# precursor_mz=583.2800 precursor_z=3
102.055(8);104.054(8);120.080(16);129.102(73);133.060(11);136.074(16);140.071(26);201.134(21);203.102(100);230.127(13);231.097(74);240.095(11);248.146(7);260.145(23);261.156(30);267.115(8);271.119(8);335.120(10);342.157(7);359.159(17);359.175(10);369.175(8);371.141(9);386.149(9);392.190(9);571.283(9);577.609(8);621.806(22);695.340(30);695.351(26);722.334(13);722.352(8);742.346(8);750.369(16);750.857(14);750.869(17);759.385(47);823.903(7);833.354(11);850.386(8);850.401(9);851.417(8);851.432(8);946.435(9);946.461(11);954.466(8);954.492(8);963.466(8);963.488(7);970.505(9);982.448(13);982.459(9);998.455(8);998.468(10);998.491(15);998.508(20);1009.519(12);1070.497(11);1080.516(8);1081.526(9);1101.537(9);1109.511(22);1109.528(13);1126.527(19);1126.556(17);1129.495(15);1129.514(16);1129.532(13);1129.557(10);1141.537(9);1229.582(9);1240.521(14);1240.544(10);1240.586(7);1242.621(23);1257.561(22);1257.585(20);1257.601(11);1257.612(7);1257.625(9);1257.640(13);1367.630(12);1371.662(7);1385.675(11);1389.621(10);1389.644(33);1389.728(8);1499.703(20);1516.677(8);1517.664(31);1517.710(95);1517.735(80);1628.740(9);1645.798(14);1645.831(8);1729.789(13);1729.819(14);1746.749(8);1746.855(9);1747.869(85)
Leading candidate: TEQFTAMRDLYMKN (0.99)
Modified residues: none
Elemental formula: C75H118N20O24S2
Calculated mass: 1746.8069 Da
Precursor error: +6.4 ppm
Share of listed intensity explained: 38%
Neutral mass: 1746.818 Da
Peak assignments: 133.060 = y(1) | 261.156 = y(2) | 392.190 = y(3) | 1070.497 = y(8) | 1141.537 = y(9) | 571.283 = y(9)^2 | 1242.621 = y(10) | 621.806 = y(10)^2 | 1389.644 = y(11) | 695.340 = y(11)^2 | 1517.735 = y(12) | 759.385 = y(12)^2 | 823.903 = y(13)^2 | 231.097 = b(2) | 359.159 = b(3) | 1080.516 = b(9) | 1371.662 = y(11)-H2O | 1499.703 = y(12)-H2O | 750.369 = y(12)-H2O^2 | 750.857 = y(12)-NH3^2 | 1628.740 = y(13)-H2O | 203.102 = a(2) | 577.609 = precursor-NH3^3 | 102.055 = immonium E | 104.054 = immonium M | 120.080 = immonium F | 136.074 = immonium Y | 750.869 = y(12)-H2O^2 isotope | 1081.526 = b(9) isotope

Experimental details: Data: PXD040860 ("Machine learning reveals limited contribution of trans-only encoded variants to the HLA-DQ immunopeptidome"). The sample material stems from Homo sapiens. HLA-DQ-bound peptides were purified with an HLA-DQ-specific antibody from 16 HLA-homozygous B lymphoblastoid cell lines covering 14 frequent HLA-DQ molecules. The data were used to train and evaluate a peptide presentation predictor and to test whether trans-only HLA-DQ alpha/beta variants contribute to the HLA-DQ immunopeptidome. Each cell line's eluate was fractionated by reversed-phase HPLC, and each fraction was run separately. The sample: run type: fraction series; strain: IHW09063; material: HLA-homozygous B lymphoblastoid cells; medium: RPMI with 15% fetal bovine serum and sodium pyruvate; extract: HLA-DQ-bound peptides (SPVL3 antibody affinity eluate); fraction: RP-HPLC fraction 21. No protease digestion was performed before the peptides were measured. Instrument for these spectra: TripleTOF 5600.